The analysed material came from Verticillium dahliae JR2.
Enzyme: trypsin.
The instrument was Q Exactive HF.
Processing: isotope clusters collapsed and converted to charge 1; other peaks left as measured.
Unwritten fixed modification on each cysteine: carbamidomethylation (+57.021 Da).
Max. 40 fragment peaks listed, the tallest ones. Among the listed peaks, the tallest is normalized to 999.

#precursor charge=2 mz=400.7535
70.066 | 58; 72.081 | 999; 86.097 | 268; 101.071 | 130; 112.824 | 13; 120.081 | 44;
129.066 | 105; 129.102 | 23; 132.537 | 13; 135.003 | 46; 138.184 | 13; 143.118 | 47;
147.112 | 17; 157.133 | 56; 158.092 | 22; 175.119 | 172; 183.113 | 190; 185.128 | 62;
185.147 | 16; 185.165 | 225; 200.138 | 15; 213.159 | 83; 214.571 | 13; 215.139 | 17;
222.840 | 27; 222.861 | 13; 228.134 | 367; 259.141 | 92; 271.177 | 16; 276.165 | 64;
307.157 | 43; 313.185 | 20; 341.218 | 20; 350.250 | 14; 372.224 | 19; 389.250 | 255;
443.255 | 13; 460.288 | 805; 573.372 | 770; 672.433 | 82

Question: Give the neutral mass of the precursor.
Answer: The expression (m/z − 1.00728) × 2 evaluates to 799.492 Da.

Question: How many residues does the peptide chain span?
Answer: Its length is 8 residues.

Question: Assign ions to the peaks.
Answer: y1 +R (175.12), y2 +T (276.17), y3 +L (389.25), y4 +A (460.29), y5 +L (573.37), b2 +GA (129.07), b3 +V (228.13), b4 +L (341.22), y1-NH3 (158.09), y2-NH3 (259.14), y3-NH3 (372.22), a2 (101.07), a3 (200.14), LA-CO internal (157.13), LA internal (185.13), VL-CO internal (185.17), VL internal (213.16), LT internal (215.14), V immonium (72.08), L/I immonium (86.10)

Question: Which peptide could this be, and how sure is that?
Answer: GAVLALTR (firm)